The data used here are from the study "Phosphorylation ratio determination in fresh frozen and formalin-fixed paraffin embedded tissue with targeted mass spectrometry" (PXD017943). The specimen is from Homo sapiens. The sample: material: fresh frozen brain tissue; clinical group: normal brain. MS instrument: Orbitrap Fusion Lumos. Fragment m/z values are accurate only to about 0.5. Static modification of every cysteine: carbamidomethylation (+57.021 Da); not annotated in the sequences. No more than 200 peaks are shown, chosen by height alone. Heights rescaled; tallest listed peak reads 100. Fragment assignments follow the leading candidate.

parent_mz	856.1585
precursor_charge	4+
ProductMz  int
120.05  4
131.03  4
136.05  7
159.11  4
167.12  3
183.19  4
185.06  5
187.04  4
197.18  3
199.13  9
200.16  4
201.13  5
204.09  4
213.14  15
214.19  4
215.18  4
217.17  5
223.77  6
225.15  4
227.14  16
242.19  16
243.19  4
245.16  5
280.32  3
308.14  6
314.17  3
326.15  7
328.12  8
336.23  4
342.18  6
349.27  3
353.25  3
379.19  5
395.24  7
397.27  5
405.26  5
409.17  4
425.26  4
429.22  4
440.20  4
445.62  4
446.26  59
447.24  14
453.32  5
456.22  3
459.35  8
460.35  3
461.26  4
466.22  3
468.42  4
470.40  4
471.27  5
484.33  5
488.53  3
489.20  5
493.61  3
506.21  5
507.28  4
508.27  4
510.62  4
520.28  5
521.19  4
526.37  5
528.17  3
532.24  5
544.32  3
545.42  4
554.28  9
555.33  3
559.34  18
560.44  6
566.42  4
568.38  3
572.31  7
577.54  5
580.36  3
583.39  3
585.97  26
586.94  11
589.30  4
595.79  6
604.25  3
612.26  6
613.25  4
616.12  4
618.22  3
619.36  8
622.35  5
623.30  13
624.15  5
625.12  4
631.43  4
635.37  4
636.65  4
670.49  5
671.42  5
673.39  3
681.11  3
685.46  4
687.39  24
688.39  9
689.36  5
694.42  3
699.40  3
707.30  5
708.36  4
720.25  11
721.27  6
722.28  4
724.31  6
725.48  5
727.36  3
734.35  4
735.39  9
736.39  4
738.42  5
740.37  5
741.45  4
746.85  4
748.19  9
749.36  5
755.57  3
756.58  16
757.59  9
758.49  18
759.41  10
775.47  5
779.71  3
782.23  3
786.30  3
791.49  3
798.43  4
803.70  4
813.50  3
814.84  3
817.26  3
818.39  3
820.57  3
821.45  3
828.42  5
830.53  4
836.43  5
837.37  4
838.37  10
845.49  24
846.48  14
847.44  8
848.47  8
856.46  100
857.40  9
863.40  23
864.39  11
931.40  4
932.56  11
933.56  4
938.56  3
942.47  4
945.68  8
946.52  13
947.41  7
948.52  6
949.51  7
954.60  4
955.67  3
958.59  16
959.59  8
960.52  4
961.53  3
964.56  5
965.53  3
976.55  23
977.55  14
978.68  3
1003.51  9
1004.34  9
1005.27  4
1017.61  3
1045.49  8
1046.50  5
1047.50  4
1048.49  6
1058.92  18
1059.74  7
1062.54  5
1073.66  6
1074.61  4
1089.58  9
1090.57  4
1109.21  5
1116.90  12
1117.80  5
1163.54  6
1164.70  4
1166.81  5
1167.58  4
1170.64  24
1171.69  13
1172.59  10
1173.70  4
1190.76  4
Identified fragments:
120.05: immonium F
136.05: immonium Y
223.77: y4^2+
242.19: b2
245.16: y2-NH3
349.27: y3
405.26: b3
446.26: y4
447.24: y4 13C
520.28: b4
559.34: y5
560.44: y5 13C
585.97: y11^2+
619.36: b5
687.39: y6
688.39: y6 13C
756.58: y14^2+
758.49: y7
759.41: y7 13C
828.42: y8-NH3
845.49: y8
846.48: y8 13C
863.40: b7
864.39: b7 13C
958.59: y9
959.59: y9 13C
976.55: b8
977.55: b8 13C
1003.51: y18^2+
1004.34: b17^2+ or b18-H3PO4^2+
1073.66: y10
1074.61: y10 13C
1089.58: b9
1090.57: b9 13C
1170.64: y11
1171.69: y11 13C
First choice: LQYDVEDIITPEPETS(+79.97)PPFPDLSAQLPSSR
Assignment confidence: fairly confident, 85%
Runners-up: LQYDVEDIITPEPET(+79.97)SPPFPDLSAQLPSSR, doubtful, 10%
The peaks do not settle the modification site.
Calculated monoisotopic mass: 3420.6014 Da
Mass error: +1.0 ppm
Neutral mass: 3420.605 Da